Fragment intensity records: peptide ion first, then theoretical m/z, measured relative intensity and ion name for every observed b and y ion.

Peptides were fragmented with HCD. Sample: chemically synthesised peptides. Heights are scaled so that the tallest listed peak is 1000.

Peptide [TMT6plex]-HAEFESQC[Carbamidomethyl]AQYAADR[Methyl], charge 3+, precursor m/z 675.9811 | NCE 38
189.135 710 y1
284.158 310 b3++
304.162 100 y2
357.692 230 b4++
367.229 330 b1
375.199 140 y3
422.214 320 b5++
438.266 260 b2
446.236 410 y4
465.730 200 b6++
567.309 1000 b3
609.299 610 y5
714.377 290 b4
737.358 260 y6
808.395 470 y7
843.420 400 b5
930.452 200 b6
968.425 420 y8
1058.510 140 b7

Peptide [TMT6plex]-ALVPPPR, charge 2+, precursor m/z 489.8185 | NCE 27
175.119 160 y1
272.172 30 y2
301.207 200 b1
369.224 30 y3
414.291 230 b2
466.277 510 y4
513.360 1000 b3
565.346 120 y5
610.413 60 b4
678.430 130 y6
707.465 10 b5

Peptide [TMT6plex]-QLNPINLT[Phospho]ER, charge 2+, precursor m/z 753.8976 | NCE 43
175.119 600 y1
304.162 220 y2
358.229 1000 b1
471.313 370 b2
585.356 830 b3
682.409 120 b4
795.493 60 b5
909.536 60 b6

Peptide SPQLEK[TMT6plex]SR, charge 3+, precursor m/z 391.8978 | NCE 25
175.119 41 y1
185.092 108 b2
262.151 41 y2
310.208 81 y3++
313.151 27 b3
374.729 257 y4++
431.271 730 y5++
495.301 1000 y6++
500.287 27 b7++
543.827 257 y7++